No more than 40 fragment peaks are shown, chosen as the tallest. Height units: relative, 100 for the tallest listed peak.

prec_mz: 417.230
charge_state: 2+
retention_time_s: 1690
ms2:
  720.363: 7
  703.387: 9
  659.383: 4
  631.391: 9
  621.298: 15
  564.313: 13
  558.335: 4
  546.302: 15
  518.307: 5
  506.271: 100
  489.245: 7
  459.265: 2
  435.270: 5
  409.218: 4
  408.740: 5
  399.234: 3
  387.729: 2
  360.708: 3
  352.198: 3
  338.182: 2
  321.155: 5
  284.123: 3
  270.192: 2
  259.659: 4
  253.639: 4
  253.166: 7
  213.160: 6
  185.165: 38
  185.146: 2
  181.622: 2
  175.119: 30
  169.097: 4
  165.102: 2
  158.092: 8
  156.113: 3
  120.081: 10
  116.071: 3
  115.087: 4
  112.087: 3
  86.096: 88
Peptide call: IVDPAYR - almost certain, 99%
Bonds covered: 6 of 6; Observed mass: 832.445 Da; Stretches of unproven order: none
Explained peaks: imm. L/I 86.096; imm. R-NH3 112.087; y1-NH3 158.092; internal-PA 169.097; y1 175.119; a2 185.165; b2 213.160; y4++ 253.639; internal-DPA 284.123; y2-NH3 321.155; y2 338.182; y3 409.218; y4-NH3 489.245; y4 506.271; y5 621.298; y6 720.363

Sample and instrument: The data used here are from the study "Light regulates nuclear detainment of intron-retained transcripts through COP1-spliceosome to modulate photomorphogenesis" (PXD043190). Species sampled: Arabidopsis thaliana. Proteins were subjected to digestion with trypsin. The measurements used Orbitrap Fusion as the mass spectrometer and HCD for fragmentation.